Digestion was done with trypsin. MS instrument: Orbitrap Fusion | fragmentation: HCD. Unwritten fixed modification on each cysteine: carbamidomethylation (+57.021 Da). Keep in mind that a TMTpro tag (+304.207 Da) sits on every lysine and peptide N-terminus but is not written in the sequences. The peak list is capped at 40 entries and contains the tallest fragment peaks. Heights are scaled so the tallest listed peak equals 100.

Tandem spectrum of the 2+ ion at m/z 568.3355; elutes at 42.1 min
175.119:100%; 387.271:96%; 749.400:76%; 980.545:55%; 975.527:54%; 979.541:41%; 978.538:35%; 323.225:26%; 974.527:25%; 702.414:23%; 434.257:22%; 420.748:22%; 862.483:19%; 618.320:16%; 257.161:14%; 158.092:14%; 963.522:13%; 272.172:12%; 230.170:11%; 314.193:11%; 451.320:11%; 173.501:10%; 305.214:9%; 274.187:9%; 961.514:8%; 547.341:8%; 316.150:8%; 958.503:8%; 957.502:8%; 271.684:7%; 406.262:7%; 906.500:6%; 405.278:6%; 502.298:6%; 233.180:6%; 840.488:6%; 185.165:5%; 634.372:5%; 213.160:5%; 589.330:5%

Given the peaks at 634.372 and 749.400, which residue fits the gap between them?
It works out to 115.028, which fits aspartate (D) (residue mass 115.027).

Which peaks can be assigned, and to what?
- 158.092: y1-NH3
- 175.119: y1
- 185.165: internal-IV-CO
- 213.160: internal-IV
- 257.161: y2-NH3
- 274.187: y2
- 305.214: cleaved tag
- 316.150: internal-ISD
- 387.271: y3
- 406.262: a1
- 434.257: b1
- 502.298: y4
- 547.341: b2
- 589.330: y5
- 634.372: b3
- 702.414: y6
- 749.400: b4
- 862.483: b5

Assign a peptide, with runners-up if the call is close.
EISDIVR
Estimated confidence: 99%

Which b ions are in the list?
b1, b2, b3, b4 and b5.